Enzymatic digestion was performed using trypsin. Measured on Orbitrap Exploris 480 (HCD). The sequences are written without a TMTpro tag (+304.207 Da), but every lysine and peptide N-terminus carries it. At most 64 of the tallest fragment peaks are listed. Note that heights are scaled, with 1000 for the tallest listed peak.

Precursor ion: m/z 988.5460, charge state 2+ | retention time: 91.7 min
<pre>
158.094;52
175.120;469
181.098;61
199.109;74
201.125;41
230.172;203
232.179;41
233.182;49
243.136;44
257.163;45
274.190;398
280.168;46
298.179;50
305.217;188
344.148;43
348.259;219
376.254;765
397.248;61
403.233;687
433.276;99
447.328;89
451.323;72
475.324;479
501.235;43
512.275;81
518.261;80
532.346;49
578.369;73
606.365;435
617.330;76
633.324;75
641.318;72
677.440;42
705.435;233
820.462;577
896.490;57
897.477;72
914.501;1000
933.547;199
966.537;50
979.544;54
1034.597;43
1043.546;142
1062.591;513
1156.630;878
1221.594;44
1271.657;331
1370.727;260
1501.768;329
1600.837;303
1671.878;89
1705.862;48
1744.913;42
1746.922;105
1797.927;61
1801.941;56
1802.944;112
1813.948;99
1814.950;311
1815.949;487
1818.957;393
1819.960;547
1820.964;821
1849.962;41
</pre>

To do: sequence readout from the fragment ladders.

The precursor at m/z 988.5460, charge 2+, has a neutral mass of 1975.077 Da.

Starting from water plus a proton (19.018), the y series reads from the C-terminus:
y1 175.120: +156.102 = R
y2 274.190: +99.070 = V
y3 403.233: +129.043 = E
y4 518.261: +115.028 = D
y5 617.330: +99.069 = V
y 914.501: +297.171 = a gap (residues unknown)
y 1043.546: +129.045 = E
y 1156.630: +113.084 = L/I
y 1271.657: +115.027 = D
y 1370.727: +99.070 = V
y 1501.768: +131.041 = M
y 1600.837: +99.069 = V
Last y -> MH+ (whole peptide): 375.25 = A with the terminal +304.21

Here is the b series, read from the N-terminus and starting from a proton (1.007):
b1 376.254: +375.247 = A with the terminal +304.21
b2 475.324: +99.070 = V
b3 606.365: +131.041 = M
b4 705.435: +99.070 = V
b5 820.462: +115.027 = D
b6 933.547: +113.085 = L/I
b7 1062.591: +129.044 = E

These singly charged ions give only part of the sequence: AVMVDLE{297.171}VDEVR. Each L may be isoleucine.

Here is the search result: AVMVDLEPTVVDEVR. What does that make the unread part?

PTV weighs 297.169, for the gap of 297.171.
Its calculated mass is 1975.062 Da, and the precursor gives 1975.077.

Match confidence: 0.99
Ion assignments: 158.094 [y1-NH3+], 175.120 [y1+], 181.098 [PT-H2O internal], 199.109 [PT internal], 201.125 [TV internal], 243.136 [LE internal], 257.163 [y2-NH3+], 274.190 [y2+], 280.168 [PTV-H2O internal], 298.179 [PTV internal], 305.217 [tag ion], 344.148 [VDE internal], 348.259 [a1+], 376.254 [b1+], 397.248 [PTVV internal], 403.233 [y3+], 447.328 [a2+], 475.324 [b2+], 501.235 [y4-NH3+], 512.275 [PTVVD internal], 518.261 [y4+], 578.369 [a3+], 606.365 [b3+], 617.330 [y5+], 641.318 [PTVVDE internal], 677.440 [a4+], 705.435 [b4+], 820.462 [b5+], 896.490 [y8-H2O+], 897.477 [y8-NH3+], 914.501 [y8+], 933.547 [b6+], 979.544 [parent-H2O++], 1034.597 [a7+], 1043.546 [y9+], 1062.591 [b7+], 1156.630 [y10+], 1271.657 [y11+], 1370.727 [y12+], 1501.768 [y13+], 1600.837 [y14+]